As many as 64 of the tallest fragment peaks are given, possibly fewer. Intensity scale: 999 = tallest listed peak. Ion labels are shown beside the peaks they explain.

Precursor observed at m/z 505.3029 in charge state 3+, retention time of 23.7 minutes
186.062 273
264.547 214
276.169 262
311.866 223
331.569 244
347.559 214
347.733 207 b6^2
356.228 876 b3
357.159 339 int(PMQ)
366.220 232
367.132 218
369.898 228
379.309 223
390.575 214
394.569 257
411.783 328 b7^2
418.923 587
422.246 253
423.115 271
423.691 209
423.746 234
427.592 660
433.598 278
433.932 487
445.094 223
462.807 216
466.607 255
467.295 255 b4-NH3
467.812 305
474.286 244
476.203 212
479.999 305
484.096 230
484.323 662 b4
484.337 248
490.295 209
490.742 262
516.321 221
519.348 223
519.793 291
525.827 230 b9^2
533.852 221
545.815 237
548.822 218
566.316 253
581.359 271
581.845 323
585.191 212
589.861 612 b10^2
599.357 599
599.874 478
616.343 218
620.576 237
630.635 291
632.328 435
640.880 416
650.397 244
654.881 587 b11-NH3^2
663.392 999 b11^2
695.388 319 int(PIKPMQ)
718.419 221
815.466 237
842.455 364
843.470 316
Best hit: KNLKPIKPMQFLG 99%
Mods: none; Precursor mass error: +1.2 ppm; Intensity explained: 27%; Cleavages seen: 7 of 12; Protein: Phosphoglycerate mutase 1 (Pgam1, Q9DBJ1); Protein's organism: Mus musculus; Order not shown by the fragments: K1-L3, P5-I6, P8-M9, L12-G13

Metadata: Sample origin: Mus musculus. Sample details: material: kidney; extract: endogenous peptide extract. Enzyme: none (no digestion step). Measurements were performed with timsTOF HT as the instrument.